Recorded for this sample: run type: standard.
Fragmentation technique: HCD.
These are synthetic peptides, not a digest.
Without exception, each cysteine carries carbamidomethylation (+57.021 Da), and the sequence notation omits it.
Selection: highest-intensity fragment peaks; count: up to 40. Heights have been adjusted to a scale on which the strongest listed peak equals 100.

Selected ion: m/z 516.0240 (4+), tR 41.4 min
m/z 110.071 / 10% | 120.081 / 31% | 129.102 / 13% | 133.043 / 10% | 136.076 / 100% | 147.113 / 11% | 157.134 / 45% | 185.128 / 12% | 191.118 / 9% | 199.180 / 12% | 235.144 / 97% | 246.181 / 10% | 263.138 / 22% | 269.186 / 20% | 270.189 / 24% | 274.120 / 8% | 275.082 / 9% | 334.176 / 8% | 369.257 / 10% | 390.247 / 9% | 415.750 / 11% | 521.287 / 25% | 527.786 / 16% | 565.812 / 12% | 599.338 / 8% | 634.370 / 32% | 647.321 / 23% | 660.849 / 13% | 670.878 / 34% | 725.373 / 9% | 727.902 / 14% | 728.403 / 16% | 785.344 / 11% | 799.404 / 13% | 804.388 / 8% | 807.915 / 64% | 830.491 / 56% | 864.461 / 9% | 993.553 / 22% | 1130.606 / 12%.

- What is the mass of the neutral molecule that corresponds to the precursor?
  Taking the proton mass 1.00728 off the m/z and then multiplying by 4 gives 2060.067 Da.

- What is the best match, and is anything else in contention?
  #1 YVAICNPLHYPVLMSRK: 0.99

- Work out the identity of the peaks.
  136.076 -> immonium Y | 235.144 -> a2 | 807.915 -> y13²⁺ | 830.491 -> y7 | 157.134 -> int. AI-CO | 670.878 -> y11²⁺ | 634.370 -> y5 | 521.287 -> y4 | 263.138 -> b2 | 993.553 -> y8 | 728.403 -> y12²⁺ isotope | 727.902 -> y12²⁺ | 799.404 -> y13-NH3²⁺ | 129.102 -> y1-H2O | 185.128 -> int. AI | 565.812 -> y9²⁺ | 1130.606 -> y9 | 415.750 -> y7²⁺ | 147.113 -> y1 | 133.043 -> immonium C(cam) | 110.071 -> immonium H | 275.082 -> int. CN | 864.461 -> y14²⁺ | 390.247 -> y3 | 334.176 -> b3 | 274.120 -> int. IC

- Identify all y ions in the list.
  y1, y3, y4, y5, y7, y8, y9, y11, y12, y13 and y14.

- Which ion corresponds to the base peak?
  m/z 136.076 is identified as immonium Y, representing the immonium ion of tyrosine.